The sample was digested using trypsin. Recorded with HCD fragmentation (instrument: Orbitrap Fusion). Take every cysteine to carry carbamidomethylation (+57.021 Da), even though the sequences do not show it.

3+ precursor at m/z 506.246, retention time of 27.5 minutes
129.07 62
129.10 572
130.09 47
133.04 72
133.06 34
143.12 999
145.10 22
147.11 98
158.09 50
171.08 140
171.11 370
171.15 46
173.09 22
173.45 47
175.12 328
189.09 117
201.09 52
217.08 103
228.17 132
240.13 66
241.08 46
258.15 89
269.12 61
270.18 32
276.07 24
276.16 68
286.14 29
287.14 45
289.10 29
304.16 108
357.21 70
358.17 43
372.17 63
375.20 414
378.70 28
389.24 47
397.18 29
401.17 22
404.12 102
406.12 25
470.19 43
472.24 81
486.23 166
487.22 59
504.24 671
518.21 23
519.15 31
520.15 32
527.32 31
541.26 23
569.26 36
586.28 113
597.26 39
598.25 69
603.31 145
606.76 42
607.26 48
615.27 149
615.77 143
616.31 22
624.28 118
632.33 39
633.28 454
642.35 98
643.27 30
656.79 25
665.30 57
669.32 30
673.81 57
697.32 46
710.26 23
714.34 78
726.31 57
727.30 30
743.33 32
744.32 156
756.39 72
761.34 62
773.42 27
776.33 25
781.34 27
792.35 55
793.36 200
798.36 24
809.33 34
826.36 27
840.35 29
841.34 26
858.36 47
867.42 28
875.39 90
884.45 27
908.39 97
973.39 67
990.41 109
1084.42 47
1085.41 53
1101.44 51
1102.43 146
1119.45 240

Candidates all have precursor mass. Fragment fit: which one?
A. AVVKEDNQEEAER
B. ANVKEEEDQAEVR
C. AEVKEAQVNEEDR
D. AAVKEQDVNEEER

A: AVVKEDNQEEAER. In terms of matched b and y ions, the counts are 18 for A, 1 for B, 5 for C and 2 for D.

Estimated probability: 0.99
Matched peaks:
143.12 a2
158.09 y1-NH3
171.11 b2
173.09 int. EA-CO
175.12 y1
201.09 int. EA
228.17 int. VK
240.13 int. KE-H2O
258.15 int. KE
270.18 b3
287.14 y2-NH3
304.16 y2
357.21 int. VKE
358.17 y3-NH3
372.17 y6-H2O++
375.20 y3
378.70 b7++
472.24 int. VKED
486.23 y4-H2O
487.22 y4-NH3
504.24 y4
527.32 b5
615.27 y5-H2O
615.77 y10-NH3++
624.28 y10++
633.28 y5
642.35 b6
665.30 y11-NH3++
673.81 y11++
714.34 y12-H2O++
743.33 y6-H2O
744.32 y6-NH3
756.39 b7
761.34 y6
858.36 y7-NH3
867.42 b8-NH3
875.39 y7
884.45 b8
973.39 y8-NH3
990.41 y8
1101.44 y9-H2O
1102.43 y9-NH3
1119.45 y9